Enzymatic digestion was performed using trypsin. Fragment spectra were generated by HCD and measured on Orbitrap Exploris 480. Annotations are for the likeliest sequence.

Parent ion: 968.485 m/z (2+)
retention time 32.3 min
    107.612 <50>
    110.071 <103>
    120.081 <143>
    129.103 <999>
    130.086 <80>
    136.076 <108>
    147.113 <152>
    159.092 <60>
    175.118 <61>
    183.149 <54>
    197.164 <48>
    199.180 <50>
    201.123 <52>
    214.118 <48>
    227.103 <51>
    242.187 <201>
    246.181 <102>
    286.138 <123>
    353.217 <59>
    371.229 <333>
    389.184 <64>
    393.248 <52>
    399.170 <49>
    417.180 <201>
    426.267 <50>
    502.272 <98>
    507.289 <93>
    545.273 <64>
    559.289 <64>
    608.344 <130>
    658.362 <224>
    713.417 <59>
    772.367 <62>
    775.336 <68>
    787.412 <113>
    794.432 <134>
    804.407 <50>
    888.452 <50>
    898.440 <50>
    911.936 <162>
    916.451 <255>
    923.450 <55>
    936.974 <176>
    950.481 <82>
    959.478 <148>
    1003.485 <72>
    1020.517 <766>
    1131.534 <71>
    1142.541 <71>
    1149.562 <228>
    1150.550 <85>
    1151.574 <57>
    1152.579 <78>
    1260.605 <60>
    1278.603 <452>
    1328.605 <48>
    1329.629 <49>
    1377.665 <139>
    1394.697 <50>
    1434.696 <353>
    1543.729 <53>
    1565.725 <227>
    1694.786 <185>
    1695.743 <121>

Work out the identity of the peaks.
y1 at 147.113, y2 at 246.181, y3 at 393.248, y4 at 507.289, y5 at 608.344, y6 at 794.432, y7 at 923.450, y8 at 1020.517, y9 at 1149.562, y10 at 1278.603, y11 at 1377.665, y12 at 1434.696, y13 at 1565.725, y14 at 1694.786, y15++ at 911.936, b2 at 242.187, b3 at 371.229, b4 at 502.272, b5 at 559.289, b6 at 658.362, b7 at 787.412, b8 at 916.451, b10 at 1142.541, b11 at 1328.605, b13 at 1543.729, b13++ at 772.367, y1-H2O at 129.103, y1-NH3 at 130.086, y8-NH3 at 1003.485, y9-H2O at 1131.534, y10-H2O at 1260.605, b3-H2O at 353.217, b8-H2O at 898.440, a8 at 888.452, precursor-H2O++ at 959.478, EP internal at 227.103, GVE internal at 286.138, KEM internal at 389.184, EWT-H2O internal at 399.170, EWT internal at 417.180, F immonium at 120.081, W immonium at 159.092

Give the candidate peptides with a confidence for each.
LKEMGVEEPEWTNFVK (99%)